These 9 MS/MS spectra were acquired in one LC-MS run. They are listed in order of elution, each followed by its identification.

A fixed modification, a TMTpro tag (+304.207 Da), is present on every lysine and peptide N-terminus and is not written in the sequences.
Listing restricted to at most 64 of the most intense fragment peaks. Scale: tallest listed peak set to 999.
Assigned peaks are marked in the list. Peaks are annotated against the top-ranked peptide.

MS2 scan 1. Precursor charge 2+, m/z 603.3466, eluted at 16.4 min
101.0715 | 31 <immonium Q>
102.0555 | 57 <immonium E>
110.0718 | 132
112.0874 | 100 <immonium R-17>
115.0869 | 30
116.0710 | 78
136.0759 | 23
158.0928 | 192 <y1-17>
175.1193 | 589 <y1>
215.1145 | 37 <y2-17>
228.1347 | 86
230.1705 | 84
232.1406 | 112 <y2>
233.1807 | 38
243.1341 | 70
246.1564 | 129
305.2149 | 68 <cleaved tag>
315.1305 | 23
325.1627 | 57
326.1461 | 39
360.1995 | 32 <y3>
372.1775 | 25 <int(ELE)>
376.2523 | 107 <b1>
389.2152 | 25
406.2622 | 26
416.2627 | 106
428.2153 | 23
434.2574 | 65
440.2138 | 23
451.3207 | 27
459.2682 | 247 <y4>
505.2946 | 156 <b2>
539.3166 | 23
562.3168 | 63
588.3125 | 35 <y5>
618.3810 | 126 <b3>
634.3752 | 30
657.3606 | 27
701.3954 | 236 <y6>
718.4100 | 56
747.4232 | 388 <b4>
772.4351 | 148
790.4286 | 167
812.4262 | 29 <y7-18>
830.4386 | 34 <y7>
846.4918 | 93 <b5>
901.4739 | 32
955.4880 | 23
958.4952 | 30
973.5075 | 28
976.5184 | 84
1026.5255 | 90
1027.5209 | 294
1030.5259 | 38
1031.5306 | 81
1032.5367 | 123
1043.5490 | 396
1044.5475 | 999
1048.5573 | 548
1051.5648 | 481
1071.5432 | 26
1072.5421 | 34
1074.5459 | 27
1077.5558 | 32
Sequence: AELEVQGR
Probability: 99%
Close rivals: none close
Protein: Three-prime repair exonuclease 1 (Trex1, Q91XB0)
Measured neutral mass: 1204.679 Da

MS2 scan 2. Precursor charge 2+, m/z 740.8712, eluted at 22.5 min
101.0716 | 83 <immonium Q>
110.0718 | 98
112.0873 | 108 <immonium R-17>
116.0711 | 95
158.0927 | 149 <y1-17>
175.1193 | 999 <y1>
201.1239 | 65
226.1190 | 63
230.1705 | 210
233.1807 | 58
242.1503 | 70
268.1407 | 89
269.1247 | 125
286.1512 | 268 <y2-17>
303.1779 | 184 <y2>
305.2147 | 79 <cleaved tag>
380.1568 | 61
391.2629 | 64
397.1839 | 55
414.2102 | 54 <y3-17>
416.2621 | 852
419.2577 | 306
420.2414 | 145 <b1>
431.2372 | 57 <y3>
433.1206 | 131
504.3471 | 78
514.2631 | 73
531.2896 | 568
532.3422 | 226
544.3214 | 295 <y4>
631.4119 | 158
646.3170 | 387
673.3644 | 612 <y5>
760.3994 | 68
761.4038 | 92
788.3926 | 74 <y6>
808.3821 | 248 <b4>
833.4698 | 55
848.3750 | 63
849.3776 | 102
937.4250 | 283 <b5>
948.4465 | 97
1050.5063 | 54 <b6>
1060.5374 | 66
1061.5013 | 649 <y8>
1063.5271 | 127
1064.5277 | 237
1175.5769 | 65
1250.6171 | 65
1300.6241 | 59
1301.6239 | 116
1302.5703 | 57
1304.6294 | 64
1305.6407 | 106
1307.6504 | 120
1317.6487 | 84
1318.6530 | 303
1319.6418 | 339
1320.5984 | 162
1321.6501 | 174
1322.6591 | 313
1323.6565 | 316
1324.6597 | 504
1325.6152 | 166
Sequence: DSWDEIQQR
Probability: 99%
Close rivals: none close
Protein: Brefeldin A-inhibited guanine nucleotide-exchange protein 2 (Arfgef2, A2A5R2)
Measured neutral mass: 1479.728 Da

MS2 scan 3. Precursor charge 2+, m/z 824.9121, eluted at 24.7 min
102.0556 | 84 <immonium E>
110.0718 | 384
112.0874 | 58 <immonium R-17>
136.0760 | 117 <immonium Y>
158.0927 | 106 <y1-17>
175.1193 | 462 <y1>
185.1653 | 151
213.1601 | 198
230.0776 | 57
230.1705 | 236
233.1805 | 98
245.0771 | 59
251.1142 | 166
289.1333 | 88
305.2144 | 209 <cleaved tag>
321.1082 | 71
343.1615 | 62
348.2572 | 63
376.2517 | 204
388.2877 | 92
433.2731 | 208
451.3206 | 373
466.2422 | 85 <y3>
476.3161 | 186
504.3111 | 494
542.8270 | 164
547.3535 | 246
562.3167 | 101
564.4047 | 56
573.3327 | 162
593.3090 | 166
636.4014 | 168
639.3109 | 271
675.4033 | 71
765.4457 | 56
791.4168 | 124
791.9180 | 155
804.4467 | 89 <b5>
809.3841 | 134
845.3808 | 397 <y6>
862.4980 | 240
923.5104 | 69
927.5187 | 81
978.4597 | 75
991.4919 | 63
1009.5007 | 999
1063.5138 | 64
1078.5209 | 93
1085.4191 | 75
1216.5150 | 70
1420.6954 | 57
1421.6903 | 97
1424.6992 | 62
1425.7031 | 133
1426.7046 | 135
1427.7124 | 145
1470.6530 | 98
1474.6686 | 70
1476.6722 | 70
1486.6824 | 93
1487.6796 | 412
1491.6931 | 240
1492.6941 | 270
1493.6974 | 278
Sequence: GEVVDYSEQYR
Probability: 90%
Close rivals: none close
Protein: Histone acetyltransferase KAT6A (Kat6a, Q8BZ21)
Measured neutral mass: 1647.810 Da

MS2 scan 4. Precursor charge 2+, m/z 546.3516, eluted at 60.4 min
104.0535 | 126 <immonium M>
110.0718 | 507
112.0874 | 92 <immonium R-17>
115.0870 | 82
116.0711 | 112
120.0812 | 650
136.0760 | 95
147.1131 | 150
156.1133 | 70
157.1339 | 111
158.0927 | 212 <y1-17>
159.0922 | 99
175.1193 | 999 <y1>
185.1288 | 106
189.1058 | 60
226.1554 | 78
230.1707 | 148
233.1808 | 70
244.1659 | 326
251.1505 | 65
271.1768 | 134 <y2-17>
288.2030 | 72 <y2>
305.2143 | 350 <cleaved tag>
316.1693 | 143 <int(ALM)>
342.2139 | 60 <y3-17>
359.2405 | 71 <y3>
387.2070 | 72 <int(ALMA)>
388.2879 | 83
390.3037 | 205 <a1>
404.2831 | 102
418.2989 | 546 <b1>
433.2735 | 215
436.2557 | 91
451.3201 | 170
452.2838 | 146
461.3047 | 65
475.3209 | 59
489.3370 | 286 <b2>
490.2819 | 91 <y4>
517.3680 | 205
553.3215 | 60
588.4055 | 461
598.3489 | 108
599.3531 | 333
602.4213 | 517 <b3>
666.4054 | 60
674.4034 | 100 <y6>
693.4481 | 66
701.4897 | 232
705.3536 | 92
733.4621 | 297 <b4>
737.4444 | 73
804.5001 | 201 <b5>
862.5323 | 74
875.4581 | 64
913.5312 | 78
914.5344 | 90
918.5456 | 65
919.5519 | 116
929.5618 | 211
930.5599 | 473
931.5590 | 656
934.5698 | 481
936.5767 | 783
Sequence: LALMALR
Probability: 99%
Close rivals: none close
Protein: Cytochrome P450 2J5 (Cyp2j5, O54749)
Measured neutral mass: 1090.689 Da

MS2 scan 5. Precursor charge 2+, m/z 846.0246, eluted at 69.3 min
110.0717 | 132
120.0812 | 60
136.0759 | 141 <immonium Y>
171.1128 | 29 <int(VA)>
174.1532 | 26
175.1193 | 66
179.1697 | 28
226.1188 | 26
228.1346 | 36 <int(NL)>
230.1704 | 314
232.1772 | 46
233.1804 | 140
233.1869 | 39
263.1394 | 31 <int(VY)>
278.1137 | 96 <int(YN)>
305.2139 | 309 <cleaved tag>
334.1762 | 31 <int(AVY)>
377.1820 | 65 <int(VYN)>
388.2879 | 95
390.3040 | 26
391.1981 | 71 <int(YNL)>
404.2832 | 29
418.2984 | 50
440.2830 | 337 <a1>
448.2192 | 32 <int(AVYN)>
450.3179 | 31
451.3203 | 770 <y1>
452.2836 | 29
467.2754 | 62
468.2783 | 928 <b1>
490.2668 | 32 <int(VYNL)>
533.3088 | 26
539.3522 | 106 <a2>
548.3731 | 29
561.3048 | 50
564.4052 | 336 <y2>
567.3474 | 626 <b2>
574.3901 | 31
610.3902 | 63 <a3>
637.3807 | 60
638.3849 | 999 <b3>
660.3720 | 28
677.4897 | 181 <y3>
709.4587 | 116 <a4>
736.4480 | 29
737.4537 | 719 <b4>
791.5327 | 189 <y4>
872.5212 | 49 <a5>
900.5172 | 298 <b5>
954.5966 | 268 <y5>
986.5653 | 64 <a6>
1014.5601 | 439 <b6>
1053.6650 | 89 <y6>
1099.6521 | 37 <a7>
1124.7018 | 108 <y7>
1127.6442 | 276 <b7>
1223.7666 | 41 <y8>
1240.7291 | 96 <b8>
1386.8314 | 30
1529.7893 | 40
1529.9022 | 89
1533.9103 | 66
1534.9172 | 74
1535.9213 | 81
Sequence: YVAVYNLIK
Probability: 99%
Close rivals: none close
Protein: Ubiquitin carboxyl-terminal hydrolase 8 (Usp8, Q80U87)
Measured neutral mass: 1690.035 Da

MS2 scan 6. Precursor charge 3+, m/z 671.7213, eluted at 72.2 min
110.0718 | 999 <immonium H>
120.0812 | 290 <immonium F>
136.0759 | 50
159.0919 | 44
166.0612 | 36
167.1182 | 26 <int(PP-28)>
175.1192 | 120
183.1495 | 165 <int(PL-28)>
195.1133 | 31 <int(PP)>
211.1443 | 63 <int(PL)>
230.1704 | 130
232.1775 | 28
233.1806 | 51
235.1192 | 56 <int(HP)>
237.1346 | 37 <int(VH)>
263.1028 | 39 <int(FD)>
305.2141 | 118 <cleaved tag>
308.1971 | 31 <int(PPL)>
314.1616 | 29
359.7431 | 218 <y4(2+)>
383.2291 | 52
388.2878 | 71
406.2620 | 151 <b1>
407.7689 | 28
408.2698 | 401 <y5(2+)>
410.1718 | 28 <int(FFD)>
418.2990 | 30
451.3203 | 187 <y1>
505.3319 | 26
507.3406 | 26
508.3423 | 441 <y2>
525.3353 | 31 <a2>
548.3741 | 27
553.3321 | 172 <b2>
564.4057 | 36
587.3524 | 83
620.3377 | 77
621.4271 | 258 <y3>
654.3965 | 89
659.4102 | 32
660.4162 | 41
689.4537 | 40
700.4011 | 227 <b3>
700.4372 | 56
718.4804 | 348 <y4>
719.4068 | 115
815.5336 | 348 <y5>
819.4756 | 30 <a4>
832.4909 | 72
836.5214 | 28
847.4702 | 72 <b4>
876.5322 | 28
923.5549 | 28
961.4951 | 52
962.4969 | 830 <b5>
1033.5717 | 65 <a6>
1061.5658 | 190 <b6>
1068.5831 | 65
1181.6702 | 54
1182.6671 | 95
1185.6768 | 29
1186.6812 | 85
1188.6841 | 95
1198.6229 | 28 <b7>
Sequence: TFFFDVHPPLGK
Probability: 99%
Close rivals: none close
Protein: Protein O-mannosyl-transferase 2 (Pomt2, Q8BGQ4)
Measured neutral mass: 2012.142 Da

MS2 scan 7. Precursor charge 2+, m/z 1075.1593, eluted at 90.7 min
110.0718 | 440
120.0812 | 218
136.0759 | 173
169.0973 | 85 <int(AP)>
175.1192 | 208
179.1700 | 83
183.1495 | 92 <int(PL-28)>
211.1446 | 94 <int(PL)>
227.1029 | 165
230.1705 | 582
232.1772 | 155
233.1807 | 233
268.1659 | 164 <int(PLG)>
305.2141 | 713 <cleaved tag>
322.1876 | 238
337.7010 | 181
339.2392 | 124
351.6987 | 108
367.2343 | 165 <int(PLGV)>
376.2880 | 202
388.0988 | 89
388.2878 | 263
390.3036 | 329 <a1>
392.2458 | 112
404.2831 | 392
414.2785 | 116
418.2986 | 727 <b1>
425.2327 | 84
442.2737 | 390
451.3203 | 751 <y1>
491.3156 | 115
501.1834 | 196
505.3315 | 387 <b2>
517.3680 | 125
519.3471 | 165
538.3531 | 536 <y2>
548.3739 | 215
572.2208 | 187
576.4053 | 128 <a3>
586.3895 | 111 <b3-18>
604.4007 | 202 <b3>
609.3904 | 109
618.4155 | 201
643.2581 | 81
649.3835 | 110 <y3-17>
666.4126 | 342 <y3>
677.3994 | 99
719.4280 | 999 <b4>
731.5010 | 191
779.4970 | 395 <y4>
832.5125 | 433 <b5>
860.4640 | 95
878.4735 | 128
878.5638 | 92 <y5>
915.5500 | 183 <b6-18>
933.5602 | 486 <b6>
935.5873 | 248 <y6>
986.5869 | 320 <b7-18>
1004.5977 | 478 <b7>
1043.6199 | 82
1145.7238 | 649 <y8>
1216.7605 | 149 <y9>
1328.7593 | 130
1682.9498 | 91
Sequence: LSVDLTAPLGVLQSK
Probability: 99%
Close rivals: none close
Protein: Myb-binding protein 1A (Mybbp1a, Q7TPV4)
Measured neutral mass: 2148.304 Da

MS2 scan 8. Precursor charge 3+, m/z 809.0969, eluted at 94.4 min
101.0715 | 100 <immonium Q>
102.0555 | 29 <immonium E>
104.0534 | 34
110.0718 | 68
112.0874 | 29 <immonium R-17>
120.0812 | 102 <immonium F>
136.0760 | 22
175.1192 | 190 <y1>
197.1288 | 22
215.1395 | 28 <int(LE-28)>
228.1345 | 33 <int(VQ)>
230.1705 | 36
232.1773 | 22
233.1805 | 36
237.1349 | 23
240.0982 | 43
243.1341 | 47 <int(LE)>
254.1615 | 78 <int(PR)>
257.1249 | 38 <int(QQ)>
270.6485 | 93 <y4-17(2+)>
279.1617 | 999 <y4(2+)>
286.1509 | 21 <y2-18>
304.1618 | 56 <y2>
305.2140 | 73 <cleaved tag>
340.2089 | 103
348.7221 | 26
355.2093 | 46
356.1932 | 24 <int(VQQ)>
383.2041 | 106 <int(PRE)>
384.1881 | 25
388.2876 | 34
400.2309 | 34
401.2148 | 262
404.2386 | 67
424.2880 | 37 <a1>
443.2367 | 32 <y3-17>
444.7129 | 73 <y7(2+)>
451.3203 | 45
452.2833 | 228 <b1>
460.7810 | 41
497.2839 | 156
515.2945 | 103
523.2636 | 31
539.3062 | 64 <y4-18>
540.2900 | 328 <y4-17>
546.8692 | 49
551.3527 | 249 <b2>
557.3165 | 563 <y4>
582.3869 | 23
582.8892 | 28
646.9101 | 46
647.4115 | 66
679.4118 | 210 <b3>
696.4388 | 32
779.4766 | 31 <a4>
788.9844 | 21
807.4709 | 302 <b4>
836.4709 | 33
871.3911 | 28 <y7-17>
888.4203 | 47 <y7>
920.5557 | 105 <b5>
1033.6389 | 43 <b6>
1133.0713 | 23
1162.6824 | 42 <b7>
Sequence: FVQQLLELFDSEDPRER
Probability: 99%
Close rivals: none close
Protein: Serine/threonine-protein phosphatase 2A 56 kDa regulatory subunit alpha isoform (Ppp2r5a, Q6PD03)
Measured neutral mass: 2424.269 Da

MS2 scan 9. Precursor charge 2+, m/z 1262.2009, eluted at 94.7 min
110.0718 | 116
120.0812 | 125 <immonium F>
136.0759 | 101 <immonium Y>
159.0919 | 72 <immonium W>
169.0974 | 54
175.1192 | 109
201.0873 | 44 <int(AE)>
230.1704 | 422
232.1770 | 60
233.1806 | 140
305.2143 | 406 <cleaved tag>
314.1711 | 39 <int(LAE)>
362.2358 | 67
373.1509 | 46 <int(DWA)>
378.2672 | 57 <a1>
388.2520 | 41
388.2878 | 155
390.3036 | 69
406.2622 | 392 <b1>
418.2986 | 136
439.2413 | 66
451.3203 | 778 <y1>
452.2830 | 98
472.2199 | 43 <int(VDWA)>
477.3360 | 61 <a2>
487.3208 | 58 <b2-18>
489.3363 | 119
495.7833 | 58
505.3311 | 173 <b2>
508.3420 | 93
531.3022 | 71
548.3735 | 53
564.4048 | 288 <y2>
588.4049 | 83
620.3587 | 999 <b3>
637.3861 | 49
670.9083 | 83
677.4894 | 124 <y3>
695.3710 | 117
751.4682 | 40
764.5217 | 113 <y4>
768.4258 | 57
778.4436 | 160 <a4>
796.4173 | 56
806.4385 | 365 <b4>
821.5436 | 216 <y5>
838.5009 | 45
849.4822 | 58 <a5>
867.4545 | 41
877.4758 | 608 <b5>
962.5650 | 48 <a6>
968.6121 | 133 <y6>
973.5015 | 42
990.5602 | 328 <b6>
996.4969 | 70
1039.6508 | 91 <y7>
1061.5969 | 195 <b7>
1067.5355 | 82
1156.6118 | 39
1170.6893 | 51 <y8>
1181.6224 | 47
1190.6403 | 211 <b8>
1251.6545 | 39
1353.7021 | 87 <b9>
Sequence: TVDWALAEYMAFGSLLK
Probability: 99%
Close rivals: none close
Measured neutral mass: 2522.387 Da

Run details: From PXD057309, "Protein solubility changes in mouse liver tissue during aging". Organism of origin: Mus musculus. Liver fractions run on short gels, in-gel trypsin digestion, TMT 18-plex labelling, pooled, basic pH reverse-phase offline fractionation, nano C18 acidic LC-MS/MS (90 min) in data-dependent HCD mode. Proteins were cut into peptides with trypsin. Mass spectrometer: Orbitrap Exploris 480. Fragmentation method: HCD.